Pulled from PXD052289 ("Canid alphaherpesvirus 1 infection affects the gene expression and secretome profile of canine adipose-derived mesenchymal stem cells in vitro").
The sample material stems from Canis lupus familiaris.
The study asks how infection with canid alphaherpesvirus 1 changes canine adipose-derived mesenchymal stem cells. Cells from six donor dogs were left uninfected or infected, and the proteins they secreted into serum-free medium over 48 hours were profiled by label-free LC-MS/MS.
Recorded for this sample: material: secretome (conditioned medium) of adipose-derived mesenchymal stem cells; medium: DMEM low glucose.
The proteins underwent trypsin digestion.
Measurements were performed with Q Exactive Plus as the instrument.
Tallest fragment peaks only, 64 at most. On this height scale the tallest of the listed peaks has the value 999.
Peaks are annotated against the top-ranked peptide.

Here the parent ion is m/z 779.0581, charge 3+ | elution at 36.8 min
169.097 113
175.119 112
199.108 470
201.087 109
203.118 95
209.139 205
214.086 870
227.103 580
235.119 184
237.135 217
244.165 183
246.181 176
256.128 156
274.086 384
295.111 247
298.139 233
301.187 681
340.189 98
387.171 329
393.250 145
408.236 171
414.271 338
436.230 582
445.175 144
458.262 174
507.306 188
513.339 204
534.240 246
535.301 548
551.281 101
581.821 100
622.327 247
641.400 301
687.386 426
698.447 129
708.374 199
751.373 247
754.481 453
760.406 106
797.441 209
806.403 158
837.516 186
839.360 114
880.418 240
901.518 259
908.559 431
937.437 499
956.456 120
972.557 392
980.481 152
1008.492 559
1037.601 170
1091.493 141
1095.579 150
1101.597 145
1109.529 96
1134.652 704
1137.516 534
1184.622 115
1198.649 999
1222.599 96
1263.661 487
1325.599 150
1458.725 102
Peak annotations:
244.165 y2 +PK
301.187 y3 +G
414.271 y4 +L
513.339 y5 +V
641.400 y6 +Q
754.481 y7 +L
901.518 y8 +M(ox)
972.557 y9 +A
1101.597 y10 +E
1198.649 y11 +P
436.230 b4
535.301 b5 +V
622.327 b6 +S
751.373 b7 +E
880.418 b8 +E
937.437 b9 +G
1137.516 b11 +AE
837.516 y8-CH4SO
908.559 y9-CH4SO
1037.601 y10-CH4SO
1134.652 y11-CH4SO
408.236 a4
507.306 a5
1109.529 a11
199.108 EP-CO internal
201.087 AE internal
209.139 VH-CO internal
227.103 EP internal
237.135 VH internal
298.139 AEP internal
445.175 PEAM(ox) internal
Candidates, best first:
  AQVHVSEEGAEPEAM(ox)LQVLGPK	0.99
Mods: oxidation on M15
Theoretical neutral mass: 2334.1526 Da
Precursor mass error: -0.0 ppm
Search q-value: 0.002
Protein match: Gelsolin (GSN, A0A8I3P0N3)
Position in protein: 345-366
Precursor neutral mass: 2334.152 Da